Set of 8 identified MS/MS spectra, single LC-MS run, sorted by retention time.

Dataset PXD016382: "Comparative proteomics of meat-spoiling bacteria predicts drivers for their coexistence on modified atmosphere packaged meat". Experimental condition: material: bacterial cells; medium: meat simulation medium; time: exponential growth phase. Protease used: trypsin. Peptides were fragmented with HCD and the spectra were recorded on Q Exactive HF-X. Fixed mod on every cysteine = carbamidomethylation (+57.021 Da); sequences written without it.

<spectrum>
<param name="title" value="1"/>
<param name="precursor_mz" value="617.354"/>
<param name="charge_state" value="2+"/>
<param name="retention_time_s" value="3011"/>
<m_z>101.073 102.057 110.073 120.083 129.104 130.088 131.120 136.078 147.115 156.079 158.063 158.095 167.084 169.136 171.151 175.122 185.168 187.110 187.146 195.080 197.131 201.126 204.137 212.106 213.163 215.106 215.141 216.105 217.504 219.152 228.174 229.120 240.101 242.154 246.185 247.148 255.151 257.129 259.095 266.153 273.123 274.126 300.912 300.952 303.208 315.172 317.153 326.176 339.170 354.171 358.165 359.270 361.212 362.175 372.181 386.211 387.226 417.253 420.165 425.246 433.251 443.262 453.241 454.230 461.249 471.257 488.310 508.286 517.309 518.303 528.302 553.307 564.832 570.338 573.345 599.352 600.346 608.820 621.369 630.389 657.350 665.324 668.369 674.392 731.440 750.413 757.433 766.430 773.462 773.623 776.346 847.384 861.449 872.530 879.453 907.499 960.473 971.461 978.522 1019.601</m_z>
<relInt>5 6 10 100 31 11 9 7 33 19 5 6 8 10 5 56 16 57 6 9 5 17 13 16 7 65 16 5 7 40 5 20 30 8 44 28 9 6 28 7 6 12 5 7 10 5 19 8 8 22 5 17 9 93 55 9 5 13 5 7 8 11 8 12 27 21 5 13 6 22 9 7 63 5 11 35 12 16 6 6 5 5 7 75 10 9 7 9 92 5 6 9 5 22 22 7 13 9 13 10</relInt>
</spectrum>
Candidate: DVFVVGVTNVGK
Confidence in the match: 99%
Alternative assignments: none in contention
Order taken from the database: D1-V2, G6-V7
Fragment assignments: 120.083 imm F, 129.104 y1-H2O, 130.088 y1-NH3, 147.115 y1, 187.110 a2, 201.126 internal VT, 204.137 y2, 215.106 b2, 219.152 internal VF-CO, 247.148 internal VF, 303.208 y3, 315.172 internal VTN, 362.175 b3, 417.253 y4, 433.251 a4, 461.249 b4, 518.303 y5, 599.352 y6-H2O, 600.346 y6-NH3, 674.392 y7, 773.462 y8, 872.530 y9, 1019.601 y10

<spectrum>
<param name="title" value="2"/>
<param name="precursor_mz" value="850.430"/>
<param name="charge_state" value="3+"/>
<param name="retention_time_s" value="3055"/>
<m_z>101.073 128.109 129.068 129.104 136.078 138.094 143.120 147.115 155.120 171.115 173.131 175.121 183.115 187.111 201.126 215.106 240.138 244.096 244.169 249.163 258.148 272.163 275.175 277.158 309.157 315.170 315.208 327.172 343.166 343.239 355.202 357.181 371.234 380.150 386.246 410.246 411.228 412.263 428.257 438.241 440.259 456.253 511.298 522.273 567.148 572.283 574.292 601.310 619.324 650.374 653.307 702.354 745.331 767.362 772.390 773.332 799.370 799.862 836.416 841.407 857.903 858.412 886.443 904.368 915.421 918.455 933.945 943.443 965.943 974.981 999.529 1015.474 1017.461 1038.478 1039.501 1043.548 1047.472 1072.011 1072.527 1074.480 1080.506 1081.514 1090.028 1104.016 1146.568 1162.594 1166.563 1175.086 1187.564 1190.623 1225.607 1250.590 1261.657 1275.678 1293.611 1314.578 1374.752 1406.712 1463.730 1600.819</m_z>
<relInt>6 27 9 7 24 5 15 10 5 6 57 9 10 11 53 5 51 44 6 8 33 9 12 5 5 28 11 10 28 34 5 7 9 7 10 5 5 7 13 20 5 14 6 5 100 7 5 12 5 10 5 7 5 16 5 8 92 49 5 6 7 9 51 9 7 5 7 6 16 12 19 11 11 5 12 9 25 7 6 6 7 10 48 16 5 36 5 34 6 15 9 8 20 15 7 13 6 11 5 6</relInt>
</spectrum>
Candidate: VTGITENYAGHMIYISPTYYQK
Confidence in the match: 99%
Alternative assignments: none in contention
Order taken from the database: E6-G10, S16-P17
Fragment assignments: 101.073 imm Q, 129.068 internal AG, 129.104 y1-H2O, 136.078 imm Y, 138.094 y2++, 143.120 internal GI-CO, 147.115 y1, 171.115 internal GI, 173.131 a2, 183.115 b2-H2O, 201.126 b2, 240.138 b3-H2O, 244.096 internal EN, 249.163 internal IY-CO, 258.148 b3, 272.163 internal TGI, 275.175 y2, 277.158 internal IY, 343.166 y5-NH3++, 343.239 a4, 371.234 b4, 438.241 y3, 572.283 b11++, 601.310 y4, 653.307 internal PTYYQ, 702.354 y5, 767.362 b14-NH3++, 772.390 y12++, 886.443 y7, 999.529 y8, 1039.501 y17++, 1081.514 y18-NH3++, 1090.028 y18++, 1146.568 y19++, 1162.594 y9, 1166.563 y20-NH3++, 1175.086 y20++, 1225.607 y21++, 1275.678 y10, 1406.712 y11

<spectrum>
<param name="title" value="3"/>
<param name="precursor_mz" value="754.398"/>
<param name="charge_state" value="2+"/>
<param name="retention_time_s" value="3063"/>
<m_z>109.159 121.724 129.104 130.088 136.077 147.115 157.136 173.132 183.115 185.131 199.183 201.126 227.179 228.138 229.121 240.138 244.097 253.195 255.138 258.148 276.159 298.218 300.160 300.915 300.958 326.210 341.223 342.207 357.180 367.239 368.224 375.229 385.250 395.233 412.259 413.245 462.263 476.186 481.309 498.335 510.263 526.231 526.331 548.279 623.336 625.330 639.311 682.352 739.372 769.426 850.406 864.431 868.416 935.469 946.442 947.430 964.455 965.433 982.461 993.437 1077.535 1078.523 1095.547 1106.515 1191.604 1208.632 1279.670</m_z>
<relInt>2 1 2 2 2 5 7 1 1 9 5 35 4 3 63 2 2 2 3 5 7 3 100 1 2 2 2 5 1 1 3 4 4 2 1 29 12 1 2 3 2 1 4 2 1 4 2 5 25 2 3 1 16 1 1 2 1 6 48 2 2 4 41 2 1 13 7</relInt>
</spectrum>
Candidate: DLALLNEGGYSVEK
Confidence in the match: 99%
Alternative assignments: none in contention
Order taken from the database: D1-L2
Fragment assignments: 129.104 y1-H2O, 130.088 y1-NH3, 136.077 imm Y, 147.115 y1, 157.136 internal LA-CO, 185.131 internal LA, 199.183 internal LL-CO, 201.126 a2, 227.179 internal LL, 228.138 internal LN, 229.121 b2, 244.097 internal NE, 258.148 y2-H2O, 276.159 y2, 298.218 internal LAL, 300.160 b3, 341.223 internal LLN, 357.180 internal LNE, 375.229 y3, 385.250 a4, 395.233 b4-H2O, 412.259 internal ALLN, 413.245 b4, 462.263 y4, 498.335 a5, 526.331 b5, 548.279 y10++, 625.330 y5, 682.352 y6, 739.372 y7, 769.426 b7, 850.406 y8-H2O, 868.416 y8, 964.455 y9-H2O, 965.433 y9-NH3, 982.461 y9, 1077.535 y10-H2O, 1078.523 y10-NH3, 1095.547 y10, 1191.604 y11-NH3, 1208.632 y11, 1279.670 y12

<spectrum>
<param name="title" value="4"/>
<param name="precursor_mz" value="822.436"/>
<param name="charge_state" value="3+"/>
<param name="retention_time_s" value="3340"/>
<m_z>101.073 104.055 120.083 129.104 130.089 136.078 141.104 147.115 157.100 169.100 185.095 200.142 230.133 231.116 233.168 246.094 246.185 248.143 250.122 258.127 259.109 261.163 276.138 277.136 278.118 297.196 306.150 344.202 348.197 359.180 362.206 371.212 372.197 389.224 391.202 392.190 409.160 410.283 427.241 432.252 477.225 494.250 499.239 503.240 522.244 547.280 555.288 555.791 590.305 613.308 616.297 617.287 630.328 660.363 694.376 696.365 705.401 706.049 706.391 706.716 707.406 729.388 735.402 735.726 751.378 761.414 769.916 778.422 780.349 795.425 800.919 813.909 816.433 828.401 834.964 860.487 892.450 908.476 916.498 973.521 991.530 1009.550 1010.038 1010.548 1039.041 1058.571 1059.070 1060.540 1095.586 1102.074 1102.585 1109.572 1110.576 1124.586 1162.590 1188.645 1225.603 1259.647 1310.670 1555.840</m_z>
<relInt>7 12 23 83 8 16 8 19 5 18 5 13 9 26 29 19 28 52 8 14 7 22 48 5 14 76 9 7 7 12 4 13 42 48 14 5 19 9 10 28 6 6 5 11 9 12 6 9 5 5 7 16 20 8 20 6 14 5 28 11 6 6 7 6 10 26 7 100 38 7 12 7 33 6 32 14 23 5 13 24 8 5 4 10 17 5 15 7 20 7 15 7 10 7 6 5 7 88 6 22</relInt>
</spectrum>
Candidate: QFLMNYLPAKPGNMVTIDGEVK
Confidence in the match: 99%
Alternative assignments: none in contention
Order taken from the database: Q1-F2, P8-A9, G12-N13, G19-E20
Fragment assignments: 101.073 a1, 104.055 imm M, 120.083 imm F, 129.104 y1-H2O, 130.089 y1-NH3, 136.078 imm Y, 141.104 internal PA-CO, 147.115 y1, 169.100 internal PA, 200.142 internal AK, 233.168 internal FL-CO, 246.094 internal MN, 246.185 y2, 248.143 a2, 250.122 internal NY-CO, 258.127 b2-H2O, 259.109 b2-NH3, 261.163 internal FL, 276.138 b2, 278.118 internal NY, 297.196 internal PAK, 359.180 internal LMN, 371.212 b3-H2O, 372.197 b3-NH3, 389.224 b3, 391.202 internal NYL, 409.160 internal MNY, 410.283 internal LPAK, 432.252 y4, 499.239 internal PGNMV, 503.240 b4-NH3, 522.244 internal LMNY, 547.280 y5, 616.297 b5-H2O, 617.287 b5-NH3, 630.328 y12++, 660.363 y6, 694.376 y13++, 761.414 y7, 778.422 y15++, 780.349 b6-NH3, 816.433 parent-H2O+++, 834.964 y16++, 860.487 y8, 892.450 b7-H2O, 916.498 y17++, 973.521 y18++, 991.530 y9, 1039.041 y19++, 1060.540 b9-H2O, 1095.586 y20++, 1162.590 y11, 1188.645 b10-H2O, 1259.647 y12, 1555.840 y15

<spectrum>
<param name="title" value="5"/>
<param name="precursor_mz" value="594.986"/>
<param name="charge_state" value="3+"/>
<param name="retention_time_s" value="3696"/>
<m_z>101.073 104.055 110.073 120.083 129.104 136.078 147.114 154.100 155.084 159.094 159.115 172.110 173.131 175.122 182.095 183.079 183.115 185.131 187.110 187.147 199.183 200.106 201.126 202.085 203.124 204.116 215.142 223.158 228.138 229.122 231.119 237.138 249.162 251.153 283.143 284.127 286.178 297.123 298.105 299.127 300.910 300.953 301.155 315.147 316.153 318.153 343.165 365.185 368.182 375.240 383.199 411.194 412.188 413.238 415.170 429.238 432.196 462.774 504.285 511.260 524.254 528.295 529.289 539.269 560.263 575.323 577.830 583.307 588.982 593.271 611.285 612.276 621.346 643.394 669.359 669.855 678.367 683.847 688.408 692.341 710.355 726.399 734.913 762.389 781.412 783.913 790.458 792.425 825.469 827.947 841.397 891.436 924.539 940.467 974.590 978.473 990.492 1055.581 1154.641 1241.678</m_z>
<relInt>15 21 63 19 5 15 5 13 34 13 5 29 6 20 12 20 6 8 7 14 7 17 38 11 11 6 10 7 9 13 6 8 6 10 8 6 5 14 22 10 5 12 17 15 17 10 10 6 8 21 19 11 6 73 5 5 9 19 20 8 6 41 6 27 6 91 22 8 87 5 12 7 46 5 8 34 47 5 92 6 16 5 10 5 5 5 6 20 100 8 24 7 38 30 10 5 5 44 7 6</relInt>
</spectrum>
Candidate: QADLNSVMVHLAESLR
Confidence in the match: 99%
Alternative assignments: none in contention
Order taken from the database: S14-L15
Fragment assignments: 101.073 a1, 104.055 imm M, 110.073 imm H, 159.115 internal SV-CO, 172.110 a2, 173.131 internal SL-CO, 175.122 y1, 182.095 b2-H2O, 183.079 b2-NH3, 183.115 internal SL-H2O, 185.131 internal LA, 187.110 internal SV, 200.106 b2, 201.126 internal SL, 202.085 internal NS, 203.124 internal VM-CO, 223.158 internal HL-CO, 228.138 internal LN, 229.122 internal DL, 231.119 internal VM, 237.138 internal VH, 251.153 internal HL, 283.143 internal NSV-H2O, 297.123 b3-H2O, 298.105 b3-NH3, 301.155 internal NSV, 318.153 internal SVM, 343.165 internal DLN, 368.182 internal MVH, 375.240 y3, 411.194 b4-NH3, 413.238 y7++, 432.196 internal NSVM, 462.774 y8++, 504.285 y4, 524.254 b5-H2O, 528.295 y9++, 539.269 b10-H2O++, 575.323 y5, 577.830 y10++, 588.982 parent-H2O+++, 611.285 b6-H2O, 612.276 b6-NH3, 621.346 y11++, 669.359 y12-H2O++, 669.855 y12-NH3++, 678.367 y12++, 688.408 y6, 710.355 b7-H2O, 726.399 y13-NH3++, 734.913 y13++, 783.913 y14-NH3++, 792.425 y14++, 825.469 y7, 827.947 y15++, 841.397 b8-H2O, 924.539 y8, 940.467 b9-H2O, 1055.581 y9, 1154.641 y10, 1241.678 y11

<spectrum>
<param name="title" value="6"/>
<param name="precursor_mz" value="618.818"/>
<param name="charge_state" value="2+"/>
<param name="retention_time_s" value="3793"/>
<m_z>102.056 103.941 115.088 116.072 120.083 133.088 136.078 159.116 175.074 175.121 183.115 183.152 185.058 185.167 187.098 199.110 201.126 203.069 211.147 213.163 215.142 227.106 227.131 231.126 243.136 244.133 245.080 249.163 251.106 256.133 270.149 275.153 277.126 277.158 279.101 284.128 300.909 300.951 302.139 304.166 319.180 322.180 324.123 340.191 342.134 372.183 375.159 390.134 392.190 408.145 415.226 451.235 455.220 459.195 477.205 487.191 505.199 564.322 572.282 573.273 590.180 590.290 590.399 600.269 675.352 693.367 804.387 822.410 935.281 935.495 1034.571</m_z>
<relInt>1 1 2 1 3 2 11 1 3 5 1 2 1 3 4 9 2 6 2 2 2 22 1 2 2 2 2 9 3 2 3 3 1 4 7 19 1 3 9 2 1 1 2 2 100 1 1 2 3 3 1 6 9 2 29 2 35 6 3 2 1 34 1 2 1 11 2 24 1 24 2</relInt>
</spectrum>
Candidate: DSVLEELFER
Confidence in the match: 99%
Alternative assignments: none in contention
Order taken from the database: D1-S2
Fragment assignments: 102.056 imm E, 120.083 imm F, 175.074 a2, 175.121 y1, 185.058 b2-H2O, 203.069 b2, 284.128 b3-H2O, 302.139 b3, 304.166 y2, 372.183 internal LEE, 415.226 b4, 451.235 y3, 564.322 y4, 675.352 y5-H2O, 693.367 y5, 822.410 y6, 935.495 y7, 1034.571 y8

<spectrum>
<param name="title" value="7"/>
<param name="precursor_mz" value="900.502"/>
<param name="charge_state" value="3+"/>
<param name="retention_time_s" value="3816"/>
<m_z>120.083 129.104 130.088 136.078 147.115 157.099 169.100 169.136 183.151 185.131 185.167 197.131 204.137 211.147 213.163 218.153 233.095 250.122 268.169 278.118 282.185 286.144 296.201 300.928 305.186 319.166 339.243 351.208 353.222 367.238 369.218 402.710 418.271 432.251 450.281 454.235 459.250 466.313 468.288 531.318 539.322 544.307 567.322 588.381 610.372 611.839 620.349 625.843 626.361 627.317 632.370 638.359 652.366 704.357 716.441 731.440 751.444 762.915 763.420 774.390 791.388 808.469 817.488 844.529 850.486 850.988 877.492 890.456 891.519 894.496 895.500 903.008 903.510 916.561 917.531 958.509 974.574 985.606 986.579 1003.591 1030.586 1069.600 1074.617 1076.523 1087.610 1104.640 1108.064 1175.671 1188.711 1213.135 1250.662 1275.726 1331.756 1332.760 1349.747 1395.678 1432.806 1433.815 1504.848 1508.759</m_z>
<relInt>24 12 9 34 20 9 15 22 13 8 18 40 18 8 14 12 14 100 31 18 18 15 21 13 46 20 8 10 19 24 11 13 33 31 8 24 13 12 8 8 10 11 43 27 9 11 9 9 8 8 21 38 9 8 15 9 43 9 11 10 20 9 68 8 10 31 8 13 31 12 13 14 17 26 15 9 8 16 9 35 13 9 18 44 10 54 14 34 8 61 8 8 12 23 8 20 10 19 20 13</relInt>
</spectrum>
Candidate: VGEPAIAIGSPLGTNFATSVTQGIISAK
Confidence in the match: 99%
Alternative assignments: none in contention
Order taken from the database: V1-G2, P4-A5, P11-F16, G23-I24
Fragment assignments: 120.083 imm F, 129.104 a2, 130.088 y1-NH3, 147.115 y1, 157.099 b2, 218.153 y2, 268.169 internal PLG, 282.185 internal PAI, 286.144 b3, 305.186 y3, 353.222 internal PAIA, 369.218 internal PLGT, 418.271 y4, 454.235 b5, 544.307 y11-NH3++, 567.322 b6, 588.381 y6, 620.349 b7-H2O, 638.359 b7, 716.441 y7, 751.444 b8, 808.469 b9, 817.488 y8, 877.492 b10-H2O, 894.496 parent-H2O+++, 895.500 b10, 903.008 y18++, 903.510 y18++ M+1, 916.561 y9, 1003.591 y10, 1104.640 y11, 1175.671 y12

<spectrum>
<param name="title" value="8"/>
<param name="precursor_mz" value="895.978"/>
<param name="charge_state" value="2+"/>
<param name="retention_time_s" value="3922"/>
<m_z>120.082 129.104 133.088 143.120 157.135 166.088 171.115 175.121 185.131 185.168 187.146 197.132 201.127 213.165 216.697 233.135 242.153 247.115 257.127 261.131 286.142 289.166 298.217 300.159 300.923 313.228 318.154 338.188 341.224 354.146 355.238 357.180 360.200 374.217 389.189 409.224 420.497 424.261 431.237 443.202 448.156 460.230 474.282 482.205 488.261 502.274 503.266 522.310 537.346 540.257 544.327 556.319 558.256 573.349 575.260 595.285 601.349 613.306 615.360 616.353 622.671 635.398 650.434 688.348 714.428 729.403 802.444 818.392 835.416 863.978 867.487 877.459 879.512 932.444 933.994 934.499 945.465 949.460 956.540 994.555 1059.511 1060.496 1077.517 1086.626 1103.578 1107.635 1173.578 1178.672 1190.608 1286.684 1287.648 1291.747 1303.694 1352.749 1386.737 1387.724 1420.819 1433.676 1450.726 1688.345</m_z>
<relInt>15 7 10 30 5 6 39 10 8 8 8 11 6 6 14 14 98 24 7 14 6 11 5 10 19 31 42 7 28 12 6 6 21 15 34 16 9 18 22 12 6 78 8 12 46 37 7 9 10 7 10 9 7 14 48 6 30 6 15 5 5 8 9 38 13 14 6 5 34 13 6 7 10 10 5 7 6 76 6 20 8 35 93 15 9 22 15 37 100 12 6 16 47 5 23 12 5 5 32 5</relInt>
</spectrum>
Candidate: VAAVM(ox)ILQNFLDGNRN
Confidence in the match: 99%
Alternative assignments: none in contention
Order taken from the database: V1-A2, G13-N14, R15-N16
Fragment assignments: 120.082 imm F, 143.120 a2, 171.115 b2, 233.135 internal M(ox)I-CO, 242.153 b3, 247.115 internal VM(ox), 261.131 internal M(ox)I, 286.142 internal LDG, 289.166 y2, 313.228 a4, 318.154 internal AVM(ox), 341.224 b4, 355.238 internal ILQ, 360.200 internal VM(ox)I, 374.217 internal M(ox)IL, 389.189 internal AAVM(ox), 424.261 b5-CH4SO, 431.237 internal AVM(ox)I, 443.202 y4-NH3, 460.230 y4, 488.261 b5, 502.274 internal M(ox)ILQ, 503.266 internal LQNF, 537.346 b6-CH4SO, 573.349 a6, 575.260 y5, 601.349 b6, 650.434 b7-CH4SO, 688.348 y6, 714.428 b7, 818.392 y7-NH3, 835.416 y7, 863.978 parent-CH4SO++, 932.444 y8-NH3, 949.460 y8, 956.540 b9, 1059.511 y9-H2O, 1060.496 y9-NH3, 1077.517 y9, 1173.578 y10-NH3, 1190.608 y10, 1303.694 y11, 1386.737 y12-CH4SO, 1450.726 y12
Likely interfering peptide: ENQQLALDMLLLAYR [z=2] - 175.121 y1, 338.188 y2, 409.224 y3, 522.310 y4, 613.306 b5, 635.398 y5, 994.555 y8, 1107.635 y9, 1178.672 y10